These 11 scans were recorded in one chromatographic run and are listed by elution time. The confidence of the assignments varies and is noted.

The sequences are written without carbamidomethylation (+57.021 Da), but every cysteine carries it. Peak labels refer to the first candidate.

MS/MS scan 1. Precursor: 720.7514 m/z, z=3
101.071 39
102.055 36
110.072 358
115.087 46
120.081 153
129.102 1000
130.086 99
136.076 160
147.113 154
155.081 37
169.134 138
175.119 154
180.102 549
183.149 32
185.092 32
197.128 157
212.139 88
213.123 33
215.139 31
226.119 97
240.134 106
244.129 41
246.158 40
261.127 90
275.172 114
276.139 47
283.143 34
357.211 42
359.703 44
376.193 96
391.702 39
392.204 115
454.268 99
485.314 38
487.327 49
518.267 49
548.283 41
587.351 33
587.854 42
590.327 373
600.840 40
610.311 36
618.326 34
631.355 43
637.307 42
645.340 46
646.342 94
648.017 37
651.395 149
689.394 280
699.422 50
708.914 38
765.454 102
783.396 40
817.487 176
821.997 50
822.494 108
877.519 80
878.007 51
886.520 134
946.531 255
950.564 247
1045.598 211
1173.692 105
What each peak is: y1 +R 175.119 | y3 +SN 376.193 | y5 +TI 590.327 | y6 +V 689.394 | y7 +K 817.487 | y8 +E 946.531 | y9 +V 1045.598 | y10 +K 1173.692 | y10++ 587.351 | y11++ +K 651.395 | y12++ +D 708.914 | y13++ +L 765.454 | y14++ +I 821.997 | y15++ +E 886.520 | y16++ +K 950.564 | b2 +LM[Oxidation] 261.127 | b4 +KE 518.267 | b5 +I 631.355 | y15-H2O++ 877.519 | y15-NH3++ 878.007 | b2-CH4SO 197.128 | b4-CH4SO 454.268 | prec-CH4SO+++ 699.422 | internal-LDK 357.211 | imm(E) 102.055 | y10++ 13C 587.854
Leading candidate: LM[Oxidation]KEILDKKVEKVTISNR
Posterior probability: 0.99

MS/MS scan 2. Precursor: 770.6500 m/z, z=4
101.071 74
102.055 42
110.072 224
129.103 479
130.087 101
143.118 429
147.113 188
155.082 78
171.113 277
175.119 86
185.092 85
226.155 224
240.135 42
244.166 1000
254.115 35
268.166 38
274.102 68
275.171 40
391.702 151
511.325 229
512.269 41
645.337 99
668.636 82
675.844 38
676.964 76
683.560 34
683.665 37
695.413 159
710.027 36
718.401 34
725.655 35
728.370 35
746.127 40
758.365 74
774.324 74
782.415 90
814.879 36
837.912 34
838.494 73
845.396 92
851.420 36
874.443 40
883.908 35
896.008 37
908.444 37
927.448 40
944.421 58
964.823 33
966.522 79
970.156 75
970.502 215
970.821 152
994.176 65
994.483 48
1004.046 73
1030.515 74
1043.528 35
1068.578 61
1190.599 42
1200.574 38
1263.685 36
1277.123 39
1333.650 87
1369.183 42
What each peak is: y1 +K 147.113 | y2 +P 244.166 | y5 +PGL 511.325 | y7 +PS 695.413 | y10 +PSS 966.522 | y13 +PSL 1263.685 | y16++ +KKR 838.494 | y17++ +D 896.008 | y19++ +SE 1004.046 | y27+++ 970.156 | b2 +VA 171.113 | b9 944.421 | b16++ 908.444 | y1-H2O 129.103 | y1-NH3 130.087 | y2-H2O 226.155 | b3-H2O 240.135 | a2 143.118 | internal-PG 155.082 | internal-PS 185.092 | internal-PGL 268.166 | internal-SGE 274.102 | imm(Q) 101.071 | imm(E) 102.055
Leading candidate: VASGEQKEDQSEDKKRPSLPSSPSPGLPK picked at isotope +1
Posterior probability: 0.90

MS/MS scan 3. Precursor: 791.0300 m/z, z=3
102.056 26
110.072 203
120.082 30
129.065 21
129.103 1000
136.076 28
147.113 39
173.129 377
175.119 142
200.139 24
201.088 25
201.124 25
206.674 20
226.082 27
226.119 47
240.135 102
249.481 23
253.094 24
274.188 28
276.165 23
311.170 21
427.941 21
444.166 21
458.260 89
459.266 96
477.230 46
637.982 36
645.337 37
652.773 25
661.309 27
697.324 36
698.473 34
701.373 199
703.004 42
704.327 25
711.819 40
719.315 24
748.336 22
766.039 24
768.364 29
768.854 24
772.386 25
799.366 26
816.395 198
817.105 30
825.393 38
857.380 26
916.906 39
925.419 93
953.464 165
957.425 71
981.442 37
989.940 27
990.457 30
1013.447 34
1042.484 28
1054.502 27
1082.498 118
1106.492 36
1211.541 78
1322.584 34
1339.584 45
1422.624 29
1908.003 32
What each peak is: y1 +R 175.119 | y2 +V 274.188 | y4 +AN 459.266 | y6 +NQ 701.373 | y7 +D 816.395 | y8 +H 953.464 | y8++ 477.230 | y9 +E 1082.498 | y10 +E 1211.541 | y11 +Q 1339.584 | y14++ +NLM[Oxidation] 857.380 | y16++ +AE 957.425 | b2 +SL 201.124 | b4 +KE 458.260 | b7 +AEN 772.386 | y7-NH3 799.366 | y11-NH3 1322.584 | y16-CH4SO++ 925.419 | y17-NH3++ 1013.447 | a2 173.129 | internal-EA 201.088 | internal-HD 253.094 | imm(E) 102.056 | imm(H) 110.072
Leading candidate: SLKEAENLM[Oxidation]QEEHDNQANVR
Posterior probability: 0.90

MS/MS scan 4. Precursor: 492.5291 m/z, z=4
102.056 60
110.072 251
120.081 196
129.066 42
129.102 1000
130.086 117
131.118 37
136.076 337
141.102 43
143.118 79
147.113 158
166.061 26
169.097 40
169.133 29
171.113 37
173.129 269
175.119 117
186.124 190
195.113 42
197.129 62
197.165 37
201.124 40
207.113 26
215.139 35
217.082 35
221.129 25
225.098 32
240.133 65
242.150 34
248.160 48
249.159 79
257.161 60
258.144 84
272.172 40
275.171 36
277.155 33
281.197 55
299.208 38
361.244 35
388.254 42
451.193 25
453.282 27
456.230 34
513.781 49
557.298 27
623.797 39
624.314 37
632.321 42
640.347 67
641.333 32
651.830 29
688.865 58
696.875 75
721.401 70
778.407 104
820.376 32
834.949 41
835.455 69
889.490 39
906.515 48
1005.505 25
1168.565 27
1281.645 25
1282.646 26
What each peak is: y1 +K 147.113 | y2 +Q 275.171 | y3 +L 388.254 | y11++ 696.875 | y12++ +Y 778.407 | y13++ +L 834.949 | b2 +LG 171.113 | b3 +K 299.208 | y1-H2O 129.102 | y1-NH3 130.086 | y2-H2O 257.161 | y2-NH3 258.144 | b3-H2O 281.197 | b3-H2O++ 141.102 | b11-H2O++ 688.865 | a2 143.118 | imm(E) 102.056 | imm(Y) 136.076 | y13++ 13C 835.455
Leading candidate: LGKLYLEREEYGKLQK
Posterior probability: 0.99

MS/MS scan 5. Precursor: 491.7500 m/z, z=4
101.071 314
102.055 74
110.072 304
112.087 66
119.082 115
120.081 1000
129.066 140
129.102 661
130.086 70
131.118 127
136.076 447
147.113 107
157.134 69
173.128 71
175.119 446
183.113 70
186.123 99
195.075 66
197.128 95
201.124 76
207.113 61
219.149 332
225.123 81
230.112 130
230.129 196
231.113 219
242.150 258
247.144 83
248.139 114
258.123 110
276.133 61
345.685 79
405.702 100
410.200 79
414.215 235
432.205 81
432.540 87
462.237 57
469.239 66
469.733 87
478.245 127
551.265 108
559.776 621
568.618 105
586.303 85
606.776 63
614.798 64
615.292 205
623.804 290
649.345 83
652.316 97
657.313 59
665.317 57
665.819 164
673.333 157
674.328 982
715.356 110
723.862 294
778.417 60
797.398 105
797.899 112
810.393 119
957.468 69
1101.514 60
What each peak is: y1 +R 175.119 | y6++ 345.685 | y7++ +H 414.215 | y8++ +Q 478.245 | y9++ +Y 559.776 | y10++ +Q 623.804 | y11++ +T 674.328 | y12++ +V 723.862 | y13++ +F 797.398 | b2 +GA 129.066 | b3 +I 242.150 | y5-NH3 586.303 | y6-NH3 673.333 | y7-NH3 810.393 | y7-NH3++ 405.702 | y8-H2O++ 469.239 | y8-NH3++ 469.733 | y9-NH3 1101.514 | y9-NH3++ 551.265 | y10-H2O++ 614.798 | y10-NH3++ 615.292 | y11-H2O++ 665.317 | y11-NH3++ 665.819 | y12-NH3++ 715.356 | a2 101.071 | internal-VT-CO 173.128 | internal-VT-H2O 183.113 | internal-VT 201.124 | internal-FV-CO 219.149 | internal-TQ 230.112 | internal-FV 247.144 | imm(H) 110.072 | imm(R-NH3) 112.087 | imm(F) 120.081 | imm(Y) 136.076 | y13++ 13C 797.899
Leading candidate: GAIQ[Deamidated]FVTQYQHSSGQRR
Posterior probability: 0.80
Not ruled out: GAIQFVTQYQHSSGQRR picked at isotope +1 (prob. 0.15)
The extra dalton could be deamidation or an isotope peak.

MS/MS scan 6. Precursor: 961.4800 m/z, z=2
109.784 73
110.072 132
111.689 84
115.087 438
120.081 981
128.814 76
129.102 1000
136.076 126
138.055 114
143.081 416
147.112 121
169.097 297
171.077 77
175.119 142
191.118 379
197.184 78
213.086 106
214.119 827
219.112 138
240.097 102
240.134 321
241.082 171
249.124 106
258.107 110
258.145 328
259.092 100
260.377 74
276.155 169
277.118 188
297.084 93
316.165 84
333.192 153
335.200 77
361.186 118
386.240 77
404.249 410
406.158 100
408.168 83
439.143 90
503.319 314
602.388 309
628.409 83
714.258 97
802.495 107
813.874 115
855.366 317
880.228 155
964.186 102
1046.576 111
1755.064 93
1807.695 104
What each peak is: y1 +K 147.112 | y2 +E 276.155 | y3 +K 404.249 | y4 +V 503.319 | y5 +V 602.388 | y7 +TV 802.495 | b2 +AA 143.081 | b3 +A 214.119 | b4 +F 361.186 | y1-H2O 129.102 | y2-H2O 258.145 | y3-H2O 386.240 | a2 115.087 | a4 333.192 | internal-AF-CO 191.118 | internal-AF 219.112 | internal-EQ-H2O 240.097 | internal-EE-H2O 241.082 | internal-FE-CO 249.124 | internal-EQ 258.107 | internal-EE 259.092 | internal-FE 277.118 | internal-FEE 406.158 | imm(F) 120.081
Leading candidate: AAAFEEQENETVVVKEK picked at isotope +1
Posterior probability: 0.50
Not ruled out: AAAFEEQEN[Deamidated]ETVVVKEK (prob. 0.35)
The extra dalton could be deamidation or an isotope peak.

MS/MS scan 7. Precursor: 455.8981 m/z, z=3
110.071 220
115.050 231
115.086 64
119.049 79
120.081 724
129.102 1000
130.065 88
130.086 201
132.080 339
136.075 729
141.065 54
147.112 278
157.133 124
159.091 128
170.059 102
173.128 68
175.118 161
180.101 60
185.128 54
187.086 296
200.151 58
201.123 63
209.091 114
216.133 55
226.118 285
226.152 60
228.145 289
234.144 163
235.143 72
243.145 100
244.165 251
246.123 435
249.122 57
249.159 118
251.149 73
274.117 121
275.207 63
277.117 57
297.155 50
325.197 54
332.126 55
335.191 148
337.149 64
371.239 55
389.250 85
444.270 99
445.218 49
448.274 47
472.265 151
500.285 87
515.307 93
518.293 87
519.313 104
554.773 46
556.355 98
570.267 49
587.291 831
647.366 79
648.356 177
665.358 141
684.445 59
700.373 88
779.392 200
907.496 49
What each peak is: y1 +K 147.112 | y2 +S 234.144 | y3 +T 335.191 | y4 +L 448.274 | y5 +A 519.313 | y6 +E 648.356 | y7 +M 779.392 | y8 +K 907.496 | b2 +SW 274.117 | b5 +ANK 587.291 | y1-H2O 129.102 | y1-NH3 130.086 | y2-H2O 216.133 | b5-NH3 570.267 | a2 246.123 | internal-MEA 332.126 | internal-ANKM 445.218 | imm(W) 159.091
Leading candidate: SWANKMEALTSK
Posterior probability: 0.99

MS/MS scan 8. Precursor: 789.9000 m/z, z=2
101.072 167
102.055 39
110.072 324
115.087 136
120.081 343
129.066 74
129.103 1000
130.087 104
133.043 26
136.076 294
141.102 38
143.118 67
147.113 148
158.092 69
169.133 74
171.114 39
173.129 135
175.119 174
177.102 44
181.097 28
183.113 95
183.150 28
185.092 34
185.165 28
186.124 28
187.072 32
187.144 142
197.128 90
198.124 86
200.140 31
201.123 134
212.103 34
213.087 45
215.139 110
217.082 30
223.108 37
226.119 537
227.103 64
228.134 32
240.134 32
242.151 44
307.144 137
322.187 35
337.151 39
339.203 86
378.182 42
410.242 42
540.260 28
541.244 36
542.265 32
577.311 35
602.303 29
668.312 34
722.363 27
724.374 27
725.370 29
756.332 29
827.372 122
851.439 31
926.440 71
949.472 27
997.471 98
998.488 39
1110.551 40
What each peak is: y1 +K 147.113 | y2 +C 307.144 | y3 +A 378.182 | y4 +Y 541.244 | y6 +NT 756.332 | y7 +A 827.372 | y8 +V 926.440 | y9 +A 997.471 | y10 +I 1110.551 | y1-H2O 129.103 | y1-NH3 130.087 | a2 215.139 | internal-AVA 242.151 | internal-PQI 339.203 | internal-PQIA 410.242 | imm(Q) 101.072 | imm(E) 102.055 | imm(C(cam)) 133.043 | imm(Y) 136.076
Leading candidate: LEPQIAVANTYACK picked at isotope +1
Posterior probability: 0.75
Not ruled out: LEPQ[Deamidated]IAVANTYACK (prob. 0.15)
The extra dalton could be deamidation or an isotope peak.

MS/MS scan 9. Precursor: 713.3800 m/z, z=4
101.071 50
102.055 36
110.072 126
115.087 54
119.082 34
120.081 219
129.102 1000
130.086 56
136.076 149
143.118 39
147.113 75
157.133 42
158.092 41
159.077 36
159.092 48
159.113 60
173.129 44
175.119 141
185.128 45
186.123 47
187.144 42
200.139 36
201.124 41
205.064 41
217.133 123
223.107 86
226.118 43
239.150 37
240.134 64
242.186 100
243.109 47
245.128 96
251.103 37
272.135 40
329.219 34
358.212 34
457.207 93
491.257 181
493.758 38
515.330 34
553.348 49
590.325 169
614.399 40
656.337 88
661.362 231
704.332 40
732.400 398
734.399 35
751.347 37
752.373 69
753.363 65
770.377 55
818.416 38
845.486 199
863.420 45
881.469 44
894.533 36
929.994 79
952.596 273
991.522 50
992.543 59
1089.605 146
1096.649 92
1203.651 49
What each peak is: y1 +R 175.119 | y4 +TTN 491.257 | y5 +V 590.325 | y6 +A 661.362 | y7 +A 732.400 | y8 +L 845.486 | y9 +F 992.543 | y10 +P 1089.605 | y11 +N 1203.651 | y16++ 881.469 | y17++ +P 929.994 | b2 +LK 242.186 | b3 +S 329.219 | b7 863.420 | b8 +K 991.522 | y1-NH3 158.092 | y2-NH3 272.135 | internal-PFL 358.212 | internal-PPFD 457.207 | internal-PPFDAK 656.337 | imm(Q) 101.071 | imm(E) 102.055 | imm(F) 120.081 | imm(Y) 136.076
Leading candidate: LKSYENQKPPFDAKNPFLAAVTTNR picked at isotope +1
Posterior probability: 0.90

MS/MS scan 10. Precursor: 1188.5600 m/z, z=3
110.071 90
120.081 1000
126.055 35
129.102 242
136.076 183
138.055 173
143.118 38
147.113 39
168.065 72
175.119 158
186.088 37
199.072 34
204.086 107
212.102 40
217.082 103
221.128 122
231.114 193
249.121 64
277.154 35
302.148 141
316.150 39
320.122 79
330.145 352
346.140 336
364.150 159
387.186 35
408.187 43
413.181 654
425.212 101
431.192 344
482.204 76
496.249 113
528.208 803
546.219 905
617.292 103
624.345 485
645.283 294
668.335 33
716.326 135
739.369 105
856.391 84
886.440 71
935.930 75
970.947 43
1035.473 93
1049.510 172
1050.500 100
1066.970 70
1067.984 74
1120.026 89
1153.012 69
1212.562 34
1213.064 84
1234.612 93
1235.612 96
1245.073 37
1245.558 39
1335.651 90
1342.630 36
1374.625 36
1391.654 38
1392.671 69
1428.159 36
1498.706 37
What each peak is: y1 +R 175.119 | y3 +SY 425.212 | y4 +A 496.249 | y5 +K 624.345 | y6 +D 739.369 | y7 +F 886.440 | y8 +Y 1049.510 | y10 +GK 1234.612 | y11 +T 1335.651 | y11++ 668.335 | y12 +Y 1498.706 | y3-NH3 408.187 | b3-H2O 330.145 | b4-H2O 431.192 | b5-H2O 546.219 | b6-H2O 645.283 | b7-H2O 716.326 | internal-GQ 186.088 | internal-TD-H2O 199.072 | internal-TD 217.082 | internal-FT-CO 221.128 | internal-FT-H2O 231.114 | internal-FT 249.121 | internal-TDV 316.150 | internal-FTD-H2O 346.140 | internal-FTD 364.150 | internal-TDVA 387.186 | imm(F) 120.081 | imm(Y) 136.076 | y10 13C 1235.612
Leading candidate: Q[Deamidated]AFTDVATGSLGQGLGAACGMAYTGKYFDKASYR
Posterior probability: 0.60
Not ruled out: QAFTDVATGSLGQGLGAACGMAYTGKYFDKASYR picked at isotope +1 (prob. 0.20); QAFTDVATGSLGQ[Deamidated]GLGAACGMAYTGKYFDKASYR (prob. 0.10)

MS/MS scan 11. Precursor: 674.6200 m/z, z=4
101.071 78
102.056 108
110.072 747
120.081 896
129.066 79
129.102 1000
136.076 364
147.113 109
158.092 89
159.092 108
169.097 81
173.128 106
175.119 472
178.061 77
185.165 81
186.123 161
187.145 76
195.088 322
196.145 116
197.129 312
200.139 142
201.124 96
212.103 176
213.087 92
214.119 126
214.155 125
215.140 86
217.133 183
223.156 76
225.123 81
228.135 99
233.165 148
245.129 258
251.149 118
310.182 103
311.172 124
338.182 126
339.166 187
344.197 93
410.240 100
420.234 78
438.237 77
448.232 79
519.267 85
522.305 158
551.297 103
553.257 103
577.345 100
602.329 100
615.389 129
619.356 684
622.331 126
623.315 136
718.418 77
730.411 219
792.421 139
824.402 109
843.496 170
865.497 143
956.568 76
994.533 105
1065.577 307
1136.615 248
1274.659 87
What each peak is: y1 +R 175.119 | y4 +SFL 522.305 | y5 +P 619.356 | y5++ 310.182 | y6 +V 718.418 | y7 +F 865.497 | y8 +E 994.533 | y9 +A 1065.577 | y10 +A 1136.615 | y14++ 792.421 | y1-NH3 158.092 | y5-NH3 602.329 | internal-VPN 311.172 | internal-PFV 344.197 | internal-VPNV 410.240 | internal-PNVH 448.232 | internal-PNVHA 519.267 | imm(E) 102.056 | imm(H) 110.072 | imm(F) 120.081
Leading candidate: KLN[Deamidated]VNAKPFVPNVHAAEFVPSFLR
Posterior probability: 0.45
Not ruled out: KLNVN[Deamidated]AKPFVPNVHAAEFVPSFLR (prob. 0.40); KLNVNAKPFVPNVHAAEFVPSFLR picked at isotope +1 (prob. 0.05)

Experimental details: The sample was prepared from Homo sapiens. Sample conditions: material: primary fibroblasts; treatment: interleukin 1-beta; extract: cytoplasmic fraction; method: Q Exactive, data-dependent, label-free. Digestion protease: trypsin. Fragmentation: HCD.